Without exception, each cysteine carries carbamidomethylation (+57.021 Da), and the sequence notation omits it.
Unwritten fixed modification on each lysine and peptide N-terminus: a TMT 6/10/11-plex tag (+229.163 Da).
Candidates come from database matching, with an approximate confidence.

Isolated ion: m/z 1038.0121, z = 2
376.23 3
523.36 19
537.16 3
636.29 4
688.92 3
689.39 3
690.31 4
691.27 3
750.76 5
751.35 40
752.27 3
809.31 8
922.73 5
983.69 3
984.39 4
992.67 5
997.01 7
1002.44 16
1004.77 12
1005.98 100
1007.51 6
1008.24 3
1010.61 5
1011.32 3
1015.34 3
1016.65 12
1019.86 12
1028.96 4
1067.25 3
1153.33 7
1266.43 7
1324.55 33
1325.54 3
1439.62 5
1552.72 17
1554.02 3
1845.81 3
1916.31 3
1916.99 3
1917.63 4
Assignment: CFVDGSEEIGNDFK, probability 0.99
Theoretical neutral mass: 2074.0083 Da
Mass error: +0.6 ppm
Matched intensity: 39%
Backbone bonds with an ion: 7 of 13
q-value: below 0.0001
Protein match: Coxsackievirus and adenovirus receptor homolog (Cxadr, P97792)
Protein positions: 146-159
Organism: Mus musculus
Observed mass: 2074.010 Da
Residues the ladder does not order: C1-F2, G5-E8, G10-D12
Fragment ions: 376.23 [y1], 523.36 [y2], 537.16 [b2], 636.29 [b3], 751.35 [b4], 809.31 [y5], 1028.96 [precursor-18^2], 1153.33 [b8], 1266.43 [b9], 1324.55 [y10], 1325.54 [y10 iso1], 1439.62 [y11], 1552.72 [b12]

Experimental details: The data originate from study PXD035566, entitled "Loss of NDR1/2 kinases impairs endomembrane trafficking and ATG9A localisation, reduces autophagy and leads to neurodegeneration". The sample material stems from Mus musculus. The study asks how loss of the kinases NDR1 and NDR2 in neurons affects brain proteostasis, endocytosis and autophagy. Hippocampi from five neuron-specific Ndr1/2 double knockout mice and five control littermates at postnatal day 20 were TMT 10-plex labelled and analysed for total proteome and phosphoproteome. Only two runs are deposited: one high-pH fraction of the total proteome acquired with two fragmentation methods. Digestion: trypsin. Instrument: Orbitrap Eclipse (fragmentation by CID). MS2 resolution: low (0.5 m/z tolerance).